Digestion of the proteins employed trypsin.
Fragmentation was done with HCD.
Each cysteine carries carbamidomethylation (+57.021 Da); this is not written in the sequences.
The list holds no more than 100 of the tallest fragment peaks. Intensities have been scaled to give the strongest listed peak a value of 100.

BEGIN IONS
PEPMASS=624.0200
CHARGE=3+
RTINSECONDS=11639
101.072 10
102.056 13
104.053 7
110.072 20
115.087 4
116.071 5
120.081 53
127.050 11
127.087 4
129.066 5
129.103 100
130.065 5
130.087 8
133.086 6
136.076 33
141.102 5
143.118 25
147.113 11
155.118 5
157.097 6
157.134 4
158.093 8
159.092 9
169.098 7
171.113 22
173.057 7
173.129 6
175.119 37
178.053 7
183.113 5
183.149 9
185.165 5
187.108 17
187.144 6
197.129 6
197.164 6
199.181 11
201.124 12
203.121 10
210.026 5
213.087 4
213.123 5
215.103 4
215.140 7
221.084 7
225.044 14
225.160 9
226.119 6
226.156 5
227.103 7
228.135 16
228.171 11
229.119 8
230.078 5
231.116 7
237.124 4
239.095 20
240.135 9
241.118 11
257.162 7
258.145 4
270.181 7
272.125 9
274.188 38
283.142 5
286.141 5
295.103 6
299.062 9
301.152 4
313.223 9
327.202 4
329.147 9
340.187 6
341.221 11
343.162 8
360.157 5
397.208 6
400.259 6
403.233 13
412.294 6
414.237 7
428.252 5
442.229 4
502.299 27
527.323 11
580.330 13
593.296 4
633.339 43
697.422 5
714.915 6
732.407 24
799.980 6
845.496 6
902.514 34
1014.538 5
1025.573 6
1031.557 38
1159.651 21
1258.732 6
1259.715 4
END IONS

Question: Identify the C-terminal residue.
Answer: That is arginine (R).

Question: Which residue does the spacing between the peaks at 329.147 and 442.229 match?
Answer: Delta = 113.082; match: leucine or isoleucine (L/I) (residue mass 113.084).

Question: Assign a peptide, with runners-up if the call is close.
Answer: GDVGLGLVKEGLVMVEVR
Confidence in the match: 99%
Runners-up: -

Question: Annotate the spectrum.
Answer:
| m/z | ion |
|---|---|
| 175.119 | y1 |
| 274.188 | y2 |
| 403.233 | y3 |
| 502.299 | y4 |
| 633.339 | y5 |
| 732.407 | y6 |
| 845.496 | y7 |
| 902.514 | y8 |
| 1031.557 | y9 |
| 1159.651 | y10 |
| 580.330 | y10^2+ |
| 1258.732 | y11 |
| 714.915 | y13^2+ |
| 799.980 | y15^2+ |
| 173.057 | b2 |
| 272.125 | b3 |
| 329.147 | b4 |
| 442.229 | b5 |
| 1025.573 | b11 |
| 158.093 | y1-NH3 |
| 257.162 | y2-NH3 |
| 1014.538 | y9-NH3 |
| 301.152 | a4 |
| 414.237 | a5 |
| 228.135 | int GLG |
| 270.181 | int VGL |
| 327.202 | int VGLG |
| 341.221 | int GLGL |
| 360.157 | int MVE |
| 428.252 | int KEGL |
| 102.056 | imm(E) |
| 104.053 | imm(M) |

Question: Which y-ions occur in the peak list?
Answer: y1, y2, y3, y4, y5, y6, y7, y8, y9, y10, y11, y13 and y15.

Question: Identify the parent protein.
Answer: Staphylococcal nuclease domain-containing protein 1 (SND1, Q7KZF4), residues 849 to 866.

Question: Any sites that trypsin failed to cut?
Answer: Count: 1. Location: after K9.

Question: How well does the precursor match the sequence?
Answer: With a calculated m/z of 624.0204, the error comes to -0.6 ppm.